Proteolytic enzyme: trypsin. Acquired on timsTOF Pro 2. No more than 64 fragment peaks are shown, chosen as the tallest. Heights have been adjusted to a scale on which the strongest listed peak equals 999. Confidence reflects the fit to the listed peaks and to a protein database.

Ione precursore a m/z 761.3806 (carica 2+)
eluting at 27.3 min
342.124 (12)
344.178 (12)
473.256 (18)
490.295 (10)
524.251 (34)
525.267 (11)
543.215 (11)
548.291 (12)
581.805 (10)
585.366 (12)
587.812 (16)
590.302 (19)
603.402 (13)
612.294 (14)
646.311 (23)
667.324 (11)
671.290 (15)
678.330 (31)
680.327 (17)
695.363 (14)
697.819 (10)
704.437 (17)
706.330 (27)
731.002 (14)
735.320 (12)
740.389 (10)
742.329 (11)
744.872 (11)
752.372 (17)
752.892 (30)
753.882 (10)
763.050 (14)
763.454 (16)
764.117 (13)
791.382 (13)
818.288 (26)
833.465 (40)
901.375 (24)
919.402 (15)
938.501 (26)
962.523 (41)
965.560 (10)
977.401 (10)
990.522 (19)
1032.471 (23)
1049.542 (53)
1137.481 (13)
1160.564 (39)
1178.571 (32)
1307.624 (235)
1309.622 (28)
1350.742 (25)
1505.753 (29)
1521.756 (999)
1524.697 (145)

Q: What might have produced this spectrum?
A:
#1 TIEESEETLKNTK	99%

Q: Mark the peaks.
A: 344.178 is b3+, 473.256 is y8-NH3++, 490.295 is y4+, 525.267 is y9++, 585.366 is y5-H2O+, 671.290 is b6-H2O+, 704.437 is y6+, 752.372 is precursor-H2O++, 833.465 is y7+, 901.375 is b8-H2O+, 919.402 is b8+, 962.523 is y8+, 1032.471 is b9+, 1049.542 is y9+, 1160.564 is b10+, 1178.571 is y10+, 1307.624 is y11+, 1521.756 is precursor+

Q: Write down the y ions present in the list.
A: y4, y6, y7, y8, y9, y10 and y11.

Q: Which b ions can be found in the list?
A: b3, b8, b9 and b10.

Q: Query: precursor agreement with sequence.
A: Calc. m/z 761.3858, error -6.8 ppm.

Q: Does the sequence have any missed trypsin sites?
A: Uncut after K10; total 1.